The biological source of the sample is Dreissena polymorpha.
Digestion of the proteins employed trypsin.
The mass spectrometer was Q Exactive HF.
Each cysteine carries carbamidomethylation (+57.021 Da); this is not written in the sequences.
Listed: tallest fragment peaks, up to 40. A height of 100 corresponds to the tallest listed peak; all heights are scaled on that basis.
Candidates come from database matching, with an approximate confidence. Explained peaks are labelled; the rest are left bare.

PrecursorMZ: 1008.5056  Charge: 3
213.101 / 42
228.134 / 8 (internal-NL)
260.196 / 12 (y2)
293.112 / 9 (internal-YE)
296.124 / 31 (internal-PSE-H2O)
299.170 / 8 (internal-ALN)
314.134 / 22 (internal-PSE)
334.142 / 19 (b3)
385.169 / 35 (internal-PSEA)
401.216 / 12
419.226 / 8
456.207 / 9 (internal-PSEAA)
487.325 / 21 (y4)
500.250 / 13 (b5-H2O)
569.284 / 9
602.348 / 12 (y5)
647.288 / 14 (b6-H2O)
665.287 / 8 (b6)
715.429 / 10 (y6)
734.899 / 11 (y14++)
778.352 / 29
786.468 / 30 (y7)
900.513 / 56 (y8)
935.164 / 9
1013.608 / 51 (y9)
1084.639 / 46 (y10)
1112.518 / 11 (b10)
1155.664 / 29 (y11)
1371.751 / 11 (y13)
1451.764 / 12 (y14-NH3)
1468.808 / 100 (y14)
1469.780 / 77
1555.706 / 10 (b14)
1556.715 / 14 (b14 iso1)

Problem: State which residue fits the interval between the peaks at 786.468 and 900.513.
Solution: Here the gap is 114.045, a match for asparagine (N) with its residue mass of 114.043.

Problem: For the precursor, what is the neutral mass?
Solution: 3022.495 Da, calculated as (m/z − 1.00728) × 3.

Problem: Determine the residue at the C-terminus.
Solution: Lysine (K).

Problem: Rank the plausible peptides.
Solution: EFGIAM[Oxidation]IGNYESNLPSEAALNALDNILK
Confidence: confident

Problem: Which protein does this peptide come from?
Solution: Peptidoglycan-recognition protein (DPMN_056893, A0A9D4CSJ6), residues 119 to 146.

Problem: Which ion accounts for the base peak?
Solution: At m/z 1468.808: y14, corresponding to the last 14 residues (PSEAALNALDNILK), charge 1+.

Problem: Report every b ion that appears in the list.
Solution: b3, b6, b10 and b14.

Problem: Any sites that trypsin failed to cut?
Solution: It has none.